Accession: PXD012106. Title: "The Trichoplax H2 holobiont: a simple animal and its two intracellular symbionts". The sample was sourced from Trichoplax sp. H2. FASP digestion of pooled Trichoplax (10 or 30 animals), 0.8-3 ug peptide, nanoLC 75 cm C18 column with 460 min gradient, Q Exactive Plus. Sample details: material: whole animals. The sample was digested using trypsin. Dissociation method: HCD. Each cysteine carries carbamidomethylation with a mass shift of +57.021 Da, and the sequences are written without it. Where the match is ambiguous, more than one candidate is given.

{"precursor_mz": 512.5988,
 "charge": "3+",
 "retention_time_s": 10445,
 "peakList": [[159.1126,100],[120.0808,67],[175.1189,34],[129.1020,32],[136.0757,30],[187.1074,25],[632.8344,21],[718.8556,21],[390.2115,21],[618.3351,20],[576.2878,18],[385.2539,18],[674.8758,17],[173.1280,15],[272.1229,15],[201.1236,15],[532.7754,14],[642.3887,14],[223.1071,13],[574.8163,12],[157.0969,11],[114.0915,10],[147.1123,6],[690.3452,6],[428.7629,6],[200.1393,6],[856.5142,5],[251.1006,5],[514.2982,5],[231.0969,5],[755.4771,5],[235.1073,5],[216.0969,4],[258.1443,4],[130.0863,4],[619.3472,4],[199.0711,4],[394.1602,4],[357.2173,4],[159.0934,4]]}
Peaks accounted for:
a2 129.10
imm(Y) 136.08
b2 157.10
y1 175.12
internal LSG 258.14
b3 272.12
y6²⁺ 390.21
y9²⁺ 532.78
y10²⁺ 576.29
y11²⁺ 632.83
y12²⁺ 690.35
y13²⁺ 718.86
Proposed peptide: VGDLSGLDIGYRDR (confidence 0.99)
PTMs: none; Theoretical neutral mass: 1534.7740 Da; Intensity explained: 36%; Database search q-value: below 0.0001; Residues whose order the peaks leave open: G6-D8, I9-D13
Likely co-fragmented peptide: SVISYETIKEPLR/3 at m/z 512.29, with b2 187.11, y3 385.25, y4 514.30, y5 642.39, y6 755.48